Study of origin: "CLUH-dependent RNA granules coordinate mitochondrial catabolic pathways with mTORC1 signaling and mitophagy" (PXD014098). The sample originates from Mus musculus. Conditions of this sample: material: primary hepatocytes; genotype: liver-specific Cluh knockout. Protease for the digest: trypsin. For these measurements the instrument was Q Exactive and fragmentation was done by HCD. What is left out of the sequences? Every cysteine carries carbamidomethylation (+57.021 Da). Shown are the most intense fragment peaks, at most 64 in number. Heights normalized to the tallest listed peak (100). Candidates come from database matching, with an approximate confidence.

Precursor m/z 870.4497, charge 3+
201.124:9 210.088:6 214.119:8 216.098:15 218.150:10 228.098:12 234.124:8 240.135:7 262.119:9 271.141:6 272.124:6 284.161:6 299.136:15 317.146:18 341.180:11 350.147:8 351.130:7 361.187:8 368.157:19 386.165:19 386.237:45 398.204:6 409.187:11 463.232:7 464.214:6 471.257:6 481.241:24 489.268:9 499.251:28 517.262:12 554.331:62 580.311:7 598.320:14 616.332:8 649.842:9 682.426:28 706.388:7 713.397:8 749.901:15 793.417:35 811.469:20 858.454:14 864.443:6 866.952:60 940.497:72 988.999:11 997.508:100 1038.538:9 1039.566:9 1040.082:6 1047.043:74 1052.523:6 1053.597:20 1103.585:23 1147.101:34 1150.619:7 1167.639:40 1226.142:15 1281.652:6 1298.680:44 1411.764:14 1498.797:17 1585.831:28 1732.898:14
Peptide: SAGTSLVNFFSSLMNLEEKPAPAAK, 0.99
Mods: none
Chemical formula: C116H185N29O37S
Calculated monoisotopic mass: 2608.3207 Da
Intensity explained: 79%
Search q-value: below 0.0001
Organism: Mus musculus
Measured neutral mass: 2608.327 Da
What each peak is: {"y2": 218.150, "y4": 386.237, "y6": 554.331, "y7": 682.426, "y8": 811.469, "y10": 1053.597, "y11": 1167.639, "y12": 1298.680, "y12(2+)": 649.842, "y13": 1411.764, "y13(2+)": 706.388, "y14": 1498.797, "y14(2+)": 749.901, "y15": 1585.831, "y15(2+)": 793.417, "y16": 1732.898, "y16(2+)": 866.952, "y18(2+)": 997.508, "y19(2+)": 1047.043, "y20(2+)": 1103.585, "y21(2+)": 1147.101, "y23(2+)": 1226.142, "b3": 216.098, "b4": 317.146, "b6": 517.262, "b7": 616.332, "y2-NH3": 201.124, "y11-NH3": 1150.619, "y12-NH3": 1281.652, "y18-NH3(2+)": 988.999, "y19-NH3(2+)": 1038.538, "b4-H2O": 299.136, "b5-H2O": 386.165, "b6-H2O": 499.251, "b7-H2O": 598.320, "a6": 489.268, "parent-H2O(3+)": 864.443, "int. VN": 214.119, "int. NF-CO": 234.124, "int. APA": 240.135, "int. NF": 262.119, "int. VNF": 361.187, "int. NFF": 409.187}